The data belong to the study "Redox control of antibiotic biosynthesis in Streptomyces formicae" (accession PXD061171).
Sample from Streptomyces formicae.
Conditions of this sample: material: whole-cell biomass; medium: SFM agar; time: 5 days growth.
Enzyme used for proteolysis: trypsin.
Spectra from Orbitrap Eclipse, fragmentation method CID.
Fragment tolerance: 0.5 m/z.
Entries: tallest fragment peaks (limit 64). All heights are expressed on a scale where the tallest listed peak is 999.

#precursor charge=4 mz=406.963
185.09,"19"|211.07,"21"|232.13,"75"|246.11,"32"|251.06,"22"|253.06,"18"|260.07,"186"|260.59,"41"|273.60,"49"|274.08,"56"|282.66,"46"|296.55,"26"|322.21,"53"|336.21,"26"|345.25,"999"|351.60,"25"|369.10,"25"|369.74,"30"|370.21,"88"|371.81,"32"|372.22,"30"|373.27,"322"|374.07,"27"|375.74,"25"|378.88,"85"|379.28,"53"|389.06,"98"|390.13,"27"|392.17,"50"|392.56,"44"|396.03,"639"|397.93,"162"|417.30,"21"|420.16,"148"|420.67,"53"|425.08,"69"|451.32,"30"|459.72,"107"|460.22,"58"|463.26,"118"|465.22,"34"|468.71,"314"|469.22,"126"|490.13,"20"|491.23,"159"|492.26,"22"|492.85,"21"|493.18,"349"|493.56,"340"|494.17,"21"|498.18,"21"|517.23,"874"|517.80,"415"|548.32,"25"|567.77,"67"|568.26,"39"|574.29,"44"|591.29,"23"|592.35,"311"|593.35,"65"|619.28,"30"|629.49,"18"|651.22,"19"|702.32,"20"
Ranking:
#1 (+304.21)-WTPPHGFEHGR | very strong
Molecular formula: C69[13C]7H106N20[15N]2O18
Monoisotopic mass: 1623.8231 Da
Bond coverage: 8 of 10
Neutral mass: 1623.823 Da
Residues whose order the peaks leave open: G6-F7, G10-R11
What each peak is: 232.13: y2+; 345.25: y9+++ or b3++; 369.10: y3+; 378.88: y10+++; 420.16: y7++; 463.26: a1+; 468.71: y8++; 491.23: b1+; 492.26: b1+ 13C; 498.18: y4+; 517.23: y9++; 592.35: b2+; 593.35: b2+ 13C; 702.32: y6+